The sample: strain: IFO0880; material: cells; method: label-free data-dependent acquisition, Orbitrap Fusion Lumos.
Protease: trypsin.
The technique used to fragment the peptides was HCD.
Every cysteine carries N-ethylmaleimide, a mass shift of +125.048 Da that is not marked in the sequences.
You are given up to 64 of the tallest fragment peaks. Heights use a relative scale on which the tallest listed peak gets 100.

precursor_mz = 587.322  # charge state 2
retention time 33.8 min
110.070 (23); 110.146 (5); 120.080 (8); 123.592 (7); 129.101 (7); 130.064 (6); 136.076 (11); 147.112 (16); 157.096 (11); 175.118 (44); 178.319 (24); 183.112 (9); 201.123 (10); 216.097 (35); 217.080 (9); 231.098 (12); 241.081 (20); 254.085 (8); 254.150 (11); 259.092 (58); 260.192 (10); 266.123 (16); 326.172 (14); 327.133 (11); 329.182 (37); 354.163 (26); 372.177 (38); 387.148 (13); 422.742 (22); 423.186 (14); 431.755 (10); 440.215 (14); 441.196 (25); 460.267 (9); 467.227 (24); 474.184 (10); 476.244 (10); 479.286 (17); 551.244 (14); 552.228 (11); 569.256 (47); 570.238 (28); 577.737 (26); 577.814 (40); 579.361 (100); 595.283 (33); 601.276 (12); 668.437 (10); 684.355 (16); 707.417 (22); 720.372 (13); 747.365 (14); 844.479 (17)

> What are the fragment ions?
175.118 [y1 +R] | 579.361 [y5] | 707.417 [y6 +Q] | 844.479 [y7 +H] | 422.742 [y7^2] | 479.286 [y8^2 +I] | 217.080 [b2 +SE] | 467.227 [b4 +IH] | 595.283 [b5 +Q] | 110.070 [H immonium]

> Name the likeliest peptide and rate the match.
SEIHQPPLPR 0.98